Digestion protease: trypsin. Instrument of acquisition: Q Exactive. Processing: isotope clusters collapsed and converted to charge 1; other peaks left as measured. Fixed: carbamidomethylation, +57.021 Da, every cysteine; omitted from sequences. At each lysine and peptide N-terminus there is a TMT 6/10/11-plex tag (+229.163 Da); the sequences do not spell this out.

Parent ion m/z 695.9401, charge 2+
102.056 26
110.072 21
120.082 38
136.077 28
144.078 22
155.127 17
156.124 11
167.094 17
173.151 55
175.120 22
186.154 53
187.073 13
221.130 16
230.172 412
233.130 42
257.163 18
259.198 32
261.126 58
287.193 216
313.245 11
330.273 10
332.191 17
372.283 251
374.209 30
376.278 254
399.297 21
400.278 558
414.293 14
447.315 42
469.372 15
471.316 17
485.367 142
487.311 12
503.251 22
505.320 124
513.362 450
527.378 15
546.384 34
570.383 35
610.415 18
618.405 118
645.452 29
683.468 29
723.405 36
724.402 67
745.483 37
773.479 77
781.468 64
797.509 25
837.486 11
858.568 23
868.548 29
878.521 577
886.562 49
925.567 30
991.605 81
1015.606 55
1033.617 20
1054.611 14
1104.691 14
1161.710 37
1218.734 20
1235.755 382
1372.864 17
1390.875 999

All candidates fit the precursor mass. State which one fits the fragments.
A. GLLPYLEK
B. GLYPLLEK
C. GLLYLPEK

Choice A, GLLPYLEK. Matched ions (b and y): 14 for A, 10 for B and 10 for C.

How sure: 0.99
Peak identities: {"102.056": "imm E", "136.077": "imm Y", "230.172": "whole tag", "233.130": "internal PY-CO", "259.198": "a1", "261.126": "internal PY", "287.193": "b1", "372.283": "a2", "374.209": "internal LPY", "376.278": "y1", "400.278": "b2", "485.367": "a3", "487.311": "y2-H2O", "503.251": "internal PYLE", "505.320": "y2", "513.362": "b3", "610.415": "b4", "618.405": "y3", "745.483": "a5", "773.479": "b5", "781.468": "y4", "858.568": "a6", "868.548": "b6-H2O", "878.521": "y5", "886.562": "b6", "991.605": "y6", "1015.606": "b7", "1104.691": "y7", "1390.875": "prec"}